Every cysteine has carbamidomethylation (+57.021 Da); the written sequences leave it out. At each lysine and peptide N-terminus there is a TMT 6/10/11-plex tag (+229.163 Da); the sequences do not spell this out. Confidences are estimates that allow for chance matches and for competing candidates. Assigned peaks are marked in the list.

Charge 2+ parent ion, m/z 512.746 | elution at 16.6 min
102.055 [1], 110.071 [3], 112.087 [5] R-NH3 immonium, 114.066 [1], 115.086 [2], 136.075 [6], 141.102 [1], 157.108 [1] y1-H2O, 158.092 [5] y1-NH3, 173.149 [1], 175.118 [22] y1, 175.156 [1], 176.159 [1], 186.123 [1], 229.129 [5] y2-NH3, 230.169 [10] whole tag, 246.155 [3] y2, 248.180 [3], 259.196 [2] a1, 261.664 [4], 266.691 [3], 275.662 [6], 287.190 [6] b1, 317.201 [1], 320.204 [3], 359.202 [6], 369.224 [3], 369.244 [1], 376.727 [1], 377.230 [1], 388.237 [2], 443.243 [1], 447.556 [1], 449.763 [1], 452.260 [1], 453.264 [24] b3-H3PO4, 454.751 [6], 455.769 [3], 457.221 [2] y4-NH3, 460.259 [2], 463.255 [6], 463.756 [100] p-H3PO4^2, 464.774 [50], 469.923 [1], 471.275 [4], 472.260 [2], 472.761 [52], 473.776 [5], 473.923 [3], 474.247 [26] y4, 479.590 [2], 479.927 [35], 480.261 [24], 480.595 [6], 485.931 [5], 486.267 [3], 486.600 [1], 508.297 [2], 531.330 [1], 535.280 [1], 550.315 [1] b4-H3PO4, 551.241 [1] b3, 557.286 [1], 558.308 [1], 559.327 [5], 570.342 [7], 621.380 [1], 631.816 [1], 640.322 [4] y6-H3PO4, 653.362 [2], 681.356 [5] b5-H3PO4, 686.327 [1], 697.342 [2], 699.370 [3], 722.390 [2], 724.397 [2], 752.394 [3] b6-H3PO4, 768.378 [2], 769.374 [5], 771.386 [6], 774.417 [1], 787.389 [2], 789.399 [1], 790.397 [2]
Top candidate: GPS[Phospho]PMAR
Certainty: almost certain
Calculated monoisotopic mass: 1023.4776 Da
Intensity explained: 41%
Bonds covered: 4 of 6
Observed mass: 1023.477 Da

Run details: Organism: Danio rerio. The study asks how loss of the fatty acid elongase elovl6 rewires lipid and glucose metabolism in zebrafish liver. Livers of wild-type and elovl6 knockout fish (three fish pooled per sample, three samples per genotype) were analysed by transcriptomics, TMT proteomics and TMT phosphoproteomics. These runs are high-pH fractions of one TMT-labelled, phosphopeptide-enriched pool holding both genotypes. Digestion: trypsin. Instrument: Q Exactive Plus; fragmentation: HCD.